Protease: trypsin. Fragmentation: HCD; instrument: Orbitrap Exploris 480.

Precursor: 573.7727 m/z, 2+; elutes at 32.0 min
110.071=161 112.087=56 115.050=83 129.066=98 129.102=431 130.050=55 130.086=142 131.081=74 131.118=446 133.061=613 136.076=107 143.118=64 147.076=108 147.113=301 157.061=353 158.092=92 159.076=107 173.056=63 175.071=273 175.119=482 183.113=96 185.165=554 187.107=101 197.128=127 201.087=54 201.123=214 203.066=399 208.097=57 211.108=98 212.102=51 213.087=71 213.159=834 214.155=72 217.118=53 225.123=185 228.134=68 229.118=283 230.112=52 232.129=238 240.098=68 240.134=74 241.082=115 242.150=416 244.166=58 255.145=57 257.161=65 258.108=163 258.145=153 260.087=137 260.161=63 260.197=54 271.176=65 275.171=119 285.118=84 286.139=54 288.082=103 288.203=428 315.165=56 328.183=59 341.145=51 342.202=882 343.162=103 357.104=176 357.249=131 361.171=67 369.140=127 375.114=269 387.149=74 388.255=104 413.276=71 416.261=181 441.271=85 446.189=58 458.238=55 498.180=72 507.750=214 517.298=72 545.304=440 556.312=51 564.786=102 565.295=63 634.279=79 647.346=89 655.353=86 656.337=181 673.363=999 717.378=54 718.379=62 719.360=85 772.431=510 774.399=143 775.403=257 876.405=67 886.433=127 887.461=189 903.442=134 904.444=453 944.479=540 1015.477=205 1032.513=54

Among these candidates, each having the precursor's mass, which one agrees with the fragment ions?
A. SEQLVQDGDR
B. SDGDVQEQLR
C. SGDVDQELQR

SDGDVQEQLR, listed as B. Match counts for b and y ions: 1 for A, 11 for B and 6 for C.

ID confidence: 99%
Peak labels:
112.09: imm. R-17
158.09: y1-17
175.07: a2
175.12: y1
203.07: b2
260.09: b3
271.18: y2-17
288.08: int. DGD
288.20: y2
328.18: y5-18(2+)
343.16: int. DVQ
357.10: b4-18
375.11: b4
387.15: int. DGDV
416.26: y3
545.30: y4
655.35: y5-18
656.34: y5-17
673.36: y5
772.43: y6
887.46: y7
944.48: y8